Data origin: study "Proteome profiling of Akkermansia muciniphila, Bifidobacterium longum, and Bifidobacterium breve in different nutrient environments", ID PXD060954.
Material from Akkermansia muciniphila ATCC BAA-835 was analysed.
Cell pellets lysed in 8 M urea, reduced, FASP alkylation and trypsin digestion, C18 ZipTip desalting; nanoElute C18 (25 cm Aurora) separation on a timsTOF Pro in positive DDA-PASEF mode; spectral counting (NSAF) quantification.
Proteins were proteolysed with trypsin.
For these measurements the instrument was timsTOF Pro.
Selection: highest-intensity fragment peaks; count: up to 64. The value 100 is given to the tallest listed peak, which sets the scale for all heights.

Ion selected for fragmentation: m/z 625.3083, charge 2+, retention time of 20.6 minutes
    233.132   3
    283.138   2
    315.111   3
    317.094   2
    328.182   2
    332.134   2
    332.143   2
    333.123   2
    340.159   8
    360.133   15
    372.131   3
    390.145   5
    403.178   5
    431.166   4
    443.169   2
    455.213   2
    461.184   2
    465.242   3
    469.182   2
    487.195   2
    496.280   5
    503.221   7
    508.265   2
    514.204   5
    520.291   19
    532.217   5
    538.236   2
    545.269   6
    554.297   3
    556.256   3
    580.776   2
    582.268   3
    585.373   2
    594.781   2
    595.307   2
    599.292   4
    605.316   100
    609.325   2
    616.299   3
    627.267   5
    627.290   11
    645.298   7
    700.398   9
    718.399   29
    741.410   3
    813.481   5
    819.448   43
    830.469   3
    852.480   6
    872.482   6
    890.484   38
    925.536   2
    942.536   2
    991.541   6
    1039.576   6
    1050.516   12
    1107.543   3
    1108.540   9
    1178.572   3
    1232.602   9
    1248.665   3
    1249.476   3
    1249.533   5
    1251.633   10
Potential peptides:
1) AAGC(cam)ATLPFWR (0.99)
Calculated monoisotopic mass: 1248.6074 Da
Bonds covered: 8 of 10
Source protein: Transcriptional regulator, BadM/Rrf2 family (Amuc_2012, B2UP51)
Protein positions: 104-114
Taxon: Akkermansia muciniphila
Observed mass: 1248.602 Da
Residues whose order the peaks leave open: F9-R11
Fragment annotation:
- 315.111: int C(cam)AT-H2O
- 333.123: int C(cam)AT
- 360.133: b4
- 390.145: int GC(cam)AT
- 431.166: b5
- 508.265: y3
- 514.204: b6-H2O
- 532.217: b6
- 545.269: y9-H2O^2
- 605.316: y4
- 616.299: prec-H2O^2
- 627.290: b7-H2O
- 645.298: b7
- 718.399: y5
- 819.448: y6
- 872.482: y7-H2O
- 890.484: y7
- 1050.516: y8
- 1107.543: y9
- 1178.572: y10